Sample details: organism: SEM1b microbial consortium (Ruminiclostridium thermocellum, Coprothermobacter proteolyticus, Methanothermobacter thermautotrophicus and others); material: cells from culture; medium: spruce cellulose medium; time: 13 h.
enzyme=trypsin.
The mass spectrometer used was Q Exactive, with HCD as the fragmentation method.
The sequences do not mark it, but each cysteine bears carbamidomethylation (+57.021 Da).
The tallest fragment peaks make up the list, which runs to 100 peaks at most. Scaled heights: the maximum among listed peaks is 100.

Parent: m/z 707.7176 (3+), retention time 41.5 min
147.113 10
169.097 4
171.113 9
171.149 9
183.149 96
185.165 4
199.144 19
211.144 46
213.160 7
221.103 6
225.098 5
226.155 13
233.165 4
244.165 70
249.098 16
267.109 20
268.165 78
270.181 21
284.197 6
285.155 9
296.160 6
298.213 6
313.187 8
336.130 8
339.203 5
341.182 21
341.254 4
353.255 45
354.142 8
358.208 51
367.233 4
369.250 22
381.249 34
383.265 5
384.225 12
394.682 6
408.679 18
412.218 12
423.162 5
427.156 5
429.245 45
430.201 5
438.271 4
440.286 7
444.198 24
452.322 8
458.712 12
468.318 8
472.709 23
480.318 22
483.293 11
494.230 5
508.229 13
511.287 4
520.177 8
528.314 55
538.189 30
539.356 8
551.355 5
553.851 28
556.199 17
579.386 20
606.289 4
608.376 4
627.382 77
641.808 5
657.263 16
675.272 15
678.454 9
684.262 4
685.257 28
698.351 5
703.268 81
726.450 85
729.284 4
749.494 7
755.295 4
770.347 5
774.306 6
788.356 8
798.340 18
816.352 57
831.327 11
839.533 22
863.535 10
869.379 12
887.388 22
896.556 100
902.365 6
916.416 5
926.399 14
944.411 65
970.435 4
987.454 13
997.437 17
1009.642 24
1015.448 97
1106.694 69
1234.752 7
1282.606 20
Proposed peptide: EHSSDFLAGAPLGIVVVANPK
Confidence: 99%
Precursor mass error: +2.1 ppm | Share of listed intensity explained: 88% | Backbone bonds with an ion: 18 of 20 | Taxon: Acetivibrio thermocellus | Order not fixed by the main ion series: E1-H2, S4-D5
Peak assignments: 896.556 -> y9, 1015.448 -> b10, 183.149 -> int. PL-CO, 726.450 -> y7, 703.268 -> b6, 268.165 -> int. PLG, 627.382 -> y6, 244.165 -> y2, 1106.694 -> y11, 944.411 -> b9, 816.352 -> b7, 528.314 -> y5, 358.208 -> y3, 211.144 -> int. PL, 429.245 -> y4, 381.249 -> int. PLGI, 538.189 -> b5-H2O, 685.257 -> b6-H2O, 553.851 -> y11^2+, 1009.642 -> y10, 444.198 -> b8^2+, 472.709 -> b9^2+, 839.533 -> y8, 369.250 -> int. GIVV, 480.318 -> int. PLGIV, 887.388 -> b8, 341.182 -> y3-NH3, 270.181 -> int. GIV, 579.386 -> int. PLGIVV, 1282.606 -> b13, 267.109 -> b2, 199.144 -> int. VV, 408.679 -> b7^2+, 798.340 -> b7-H2O, 997.437 -> b10-H2O, 556.199 -> b5, 249.098 -> b2-H2O, 675.272 -> a6, 926.399 -> b9-H2O, 987.454 -> a10, 508.229 -> b10^2+, 226.155 -> y2-H2O, 384.225 -> int. VVAN, 869.379 -> b8-H2O, 412.218 -> y4-NH3, 147.113 -> y1, 171.149 -> int. VV-CO, 171.113 -> int. LG, 285.155 -> int. VAN, 788.356 -> a7, 336.130 -> b3-H2O, 354.142 -> b3, 313.187 -> int. LAGA, 1234.752 -> y13, 213.160 -> int. IV, 298.213 -> int. VVV, 284.197 -> int. LGI, 916.416 -> a9, 423.162 -> b4-H2O, 641.808 -> b13^2+, 339.203 -> int. GAPL, 427.156 -> int. HSSD, 698.351 -> b14^2+, 383.265 -> int. LGIV, 225.098 -> int. HS, 169.097 -> int. AP, 511.287 -> y5-NH3, 185.165 -> int. IV-CO